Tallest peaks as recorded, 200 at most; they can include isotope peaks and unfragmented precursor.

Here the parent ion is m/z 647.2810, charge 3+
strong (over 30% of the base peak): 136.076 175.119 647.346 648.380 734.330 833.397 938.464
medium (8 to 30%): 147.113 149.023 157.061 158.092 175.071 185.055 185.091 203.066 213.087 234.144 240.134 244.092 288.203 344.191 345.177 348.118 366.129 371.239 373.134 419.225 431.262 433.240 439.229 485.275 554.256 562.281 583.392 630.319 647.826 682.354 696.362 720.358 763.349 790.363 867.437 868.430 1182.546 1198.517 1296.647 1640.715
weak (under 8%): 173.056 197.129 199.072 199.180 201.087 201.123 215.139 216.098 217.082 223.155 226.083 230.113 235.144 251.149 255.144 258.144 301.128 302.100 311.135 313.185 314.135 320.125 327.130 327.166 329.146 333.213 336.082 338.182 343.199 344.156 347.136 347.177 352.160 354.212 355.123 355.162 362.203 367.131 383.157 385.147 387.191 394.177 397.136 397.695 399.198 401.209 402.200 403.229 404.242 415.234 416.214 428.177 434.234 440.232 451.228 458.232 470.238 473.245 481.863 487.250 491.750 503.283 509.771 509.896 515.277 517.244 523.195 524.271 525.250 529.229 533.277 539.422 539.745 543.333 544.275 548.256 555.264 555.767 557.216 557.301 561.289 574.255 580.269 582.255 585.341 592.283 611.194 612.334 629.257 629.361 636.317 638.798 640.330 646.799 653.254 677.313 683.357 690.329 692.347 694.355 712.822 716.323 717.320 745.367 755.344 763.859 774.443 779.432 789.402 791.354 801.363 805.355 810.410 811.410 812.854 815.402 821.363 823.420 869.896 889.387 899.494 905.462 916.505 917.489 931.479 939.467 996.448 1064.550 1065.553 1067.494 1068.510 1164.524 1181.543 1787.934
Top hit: DSPDTNENEAGQKDTYR
Probability: 0.99
Mods: none
Molecular formula: C77H118N24O35
Intensity explained: 26%
Backbone bonds with an ion: 13 of 16
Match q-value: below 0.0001
Peak labels: 175.119 (y1), 338.182 (y2), 439.229 (y3), 554.256 (y4), 682.354 (y5), 810.410 (y6), 867.437 (y7), 938.464 (y8), 1181.543 (y10), 712.822 (y12^2), 763.349 (y13^2), 1640.715 (y14), 203.066 (b2), 158.092 (y1-NH3), 525.250 (y9-H2O^2), 1164.524 (y10-NH3), 185.055 (b2-H2O), 397.136 (b4-H2O), 175.071 (a2), 314.135 (PDT internal), 327.166 (KDT-H2O internal), 345.177 (KDT internal), 355.123 (ENE-H2O internal), 373.134 (ENE internal), 428.177 (PDTN internal), 557.216 (PDTNE internal), 136.076 (Y immonium), 440.232 (y3 13C), 555.264 (y4 13C), 683.357 (y5 13C), 811.410 (y6 13C), 939.467 (y8 13C)

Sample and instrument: Sample organism: Schistosoma mansoni. Sample conditions: material: male posterior third (back end); time: adult, 45 days after mouse infection; sex: male. Protease used: trypsin.